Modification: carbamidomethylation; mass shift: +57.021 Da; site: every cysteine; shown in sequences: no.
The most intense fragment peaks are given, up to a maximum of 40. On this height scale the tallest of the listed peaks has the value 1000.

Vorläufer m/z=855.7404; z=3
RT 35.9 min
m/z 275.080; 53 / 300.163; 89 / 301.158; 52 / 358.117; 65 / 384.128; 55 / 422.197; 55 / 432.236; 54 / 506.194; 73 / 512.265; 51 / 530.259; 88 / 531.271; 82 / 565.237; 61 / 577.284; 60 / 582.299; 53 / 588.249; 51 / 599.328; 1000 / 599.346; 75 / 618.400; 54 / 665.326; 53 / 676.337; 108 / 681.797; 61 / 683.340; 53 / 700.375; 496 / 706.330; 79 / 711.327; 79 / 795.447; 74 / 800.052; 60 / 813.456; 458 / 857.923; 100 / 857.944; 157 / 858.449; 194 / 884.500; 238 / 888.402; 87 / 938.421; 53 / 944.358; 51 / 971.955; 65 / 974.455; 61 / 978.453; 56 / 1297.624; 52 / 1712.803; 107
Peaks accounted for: 599.328 = y_6; 700.375 = y_7; 813.456 = y_8; 884.500 = y_9; 676.337 = b_6; 300.163 = y_6++; 530.259 = b_5-H2O; 795.447 = y_8-H2O; 978.453 = b_9; 582.299 = y_6-NH3; 275.080 = int. GCG; 683.340 = y_7-NH3
Assignment: DLATFQTNSDGGVGCGTALTPAGQAR
Match probability: 60%
Neutral mass: 2564.199 Da

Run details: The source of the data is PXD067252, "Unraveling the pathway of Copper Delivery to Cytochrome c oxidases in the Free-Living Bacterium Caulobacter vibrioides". Organism(s): Caulobacter vibrioides NA1000. Experimental condition: strain: NA1000; material: whole cells. The digest was prepared with trypsin. Source instrument: timsTOF Pro.